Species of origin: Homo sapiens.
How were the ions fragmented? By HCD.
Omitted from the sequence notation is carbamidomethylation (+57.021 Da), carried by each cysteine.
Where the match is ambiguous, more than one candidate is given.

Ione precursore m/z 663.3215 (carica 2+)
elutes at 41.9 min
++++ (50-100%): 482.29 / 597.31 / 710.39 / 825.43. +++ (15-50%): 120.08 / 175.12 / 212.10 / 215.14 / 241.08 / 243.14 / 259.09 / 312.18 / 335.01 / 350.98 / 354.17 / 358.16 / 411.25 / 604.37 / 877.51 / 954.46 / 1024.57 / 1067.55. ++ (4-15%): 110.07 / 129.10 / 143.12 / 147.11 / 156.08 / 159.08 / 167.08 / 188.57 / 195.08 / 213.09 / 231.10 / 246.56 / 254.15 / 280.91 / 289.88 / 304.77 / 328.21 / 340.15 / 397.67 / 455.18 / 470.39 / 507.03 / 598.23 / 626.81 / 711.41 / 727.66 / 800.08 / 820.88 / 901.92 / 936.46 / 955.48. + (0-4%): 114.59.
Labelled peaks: 110.07 immonium H | 175.12 y(1) | 215.14 int. EL-CO | 231.10 a(2) | 241.08 b(2)-H2O | 243.14 int. EL | 259.09 b(2) | 312.18 y(2) | 340.15 int. LED-H2O | 354.17 b(3)-H2O | 358.16 int. LED | 411.25 y(3) | 482.29 y(4) | 597.31 y(5) | 598.23 b(5)-H2O | 710.39 y(6) | 825.43 y(7) | 936.46 y(8)-H2O | 954.46 y(8) | 1067.55 y(9)
Proposed sequence: EELEDLDAVHR
How sure: 0.99
Mods: none; Elemental formula: C55H88N16O22; Intensity explained: 65%; Backbone bonds with an ion: 9 of 10; Protein: Dynein regulatory complex protein 10 (IQCD, Q96DY2); Location: 346-356; Residues the ladder does not order: none